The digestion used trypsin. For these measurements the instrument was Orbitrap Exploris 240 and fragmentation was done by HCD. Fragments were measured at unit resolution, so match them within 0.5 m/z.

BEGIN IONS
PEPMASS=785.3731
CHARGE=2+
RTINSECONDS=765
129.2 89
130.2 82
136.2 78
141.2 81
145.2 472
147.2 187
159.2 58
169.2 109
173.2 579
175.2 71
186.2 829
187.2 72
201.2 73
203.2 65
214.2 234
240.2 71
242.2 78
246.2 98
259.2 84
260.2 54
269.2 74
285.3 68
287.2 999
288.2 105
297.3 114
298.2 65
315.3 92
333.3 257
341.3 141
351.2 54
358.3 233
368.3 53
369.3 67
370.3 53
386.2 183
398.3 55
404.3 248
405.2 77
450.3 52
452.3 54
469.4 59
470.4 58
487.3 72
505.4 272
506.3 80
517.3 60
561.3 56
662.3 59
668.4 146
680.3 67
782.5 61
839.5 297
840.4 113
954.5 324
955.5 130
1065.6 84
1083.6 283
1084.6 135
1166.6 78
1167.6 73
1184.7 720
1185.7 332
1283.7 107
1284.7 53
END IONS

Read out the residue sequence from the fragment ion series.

A precursor at m/z 785.3731 with charge 2+ means a neutral mass of 1568.732 Da.

y series, reading in from the C-terminus, initial value water plus a proton (19.018):
y1 147.2: +128.2 = K/Q
y2 246.2: +99.0 = V
y3 333.3: +87.1 = S
y4 404.3: +71.0 = A
y5 505.4: +101.1 = T
y6 668.4: +163.0 = Y
y7 782.5: +114.1 = N
y8 839.5: +57.0 = G
y9 954.5: +115.0 = D
y10 1083.6: +129.1 = E
y11 1184.7: +101.1 = T
y12 1283.7: +99.0 = V
The gap from the last y ion to the whole peptide (MH+) is 286.0, which corresponds to a stretch that the mass alone does not identify

Stepping through the b ions from the N-terminus, beginning from a proton (1.007):
b2 173.2: +172.2 = a gap that could be A + T, or D + G
b3 287.2: +114.0 = N
b4 386.2: +99.0 = V

These steps get as far as (172.2 Da)NVTEDGNYTASV(K/Q), leaving the gaps open.

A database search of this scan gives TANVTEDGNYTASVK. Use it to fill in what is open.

The gap of 172.2 is TA, calculated 172.085.
Total: 1568.732 Da calculated, 1568.732 Da from the precursor.

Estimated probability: 99%
Labelled peaks: y1 +K at 147.2, y2 +V at 246.2, y3 +S at 333.3, y4 +A at 404.3, y5 +T at 505.4, y6 +Y at 668.4, y7 +N at 782.5, y8 +G at 839.5, y9 +D at 954.5, y10 +E at 1083.6, y11 +T at 1184.7, y12 +V at 1283.7, b2 +TA at 173.2, b3 +N at 287.2, b4 +V at 386.2, y1-H2O at 129.2, y3-H2O at 315.3, b3-H2O at 269.2, b4-H2O at 368.3, b4-NH3 at 369.3, b5-H2O at 469.4, a2 at 145.2, a3 at 259.2, a4 at 358.3, b10 or y10-H2O at 1065.6, imm. Y at 136.2, y4 isotope at 405.2, y5 isotope at 506.3, y8 isotope at 840.4, y9 isotope at 955.5, y10 isotope at 1084.6, y11 isotope at 1185.7, y12 isotope at 1284.7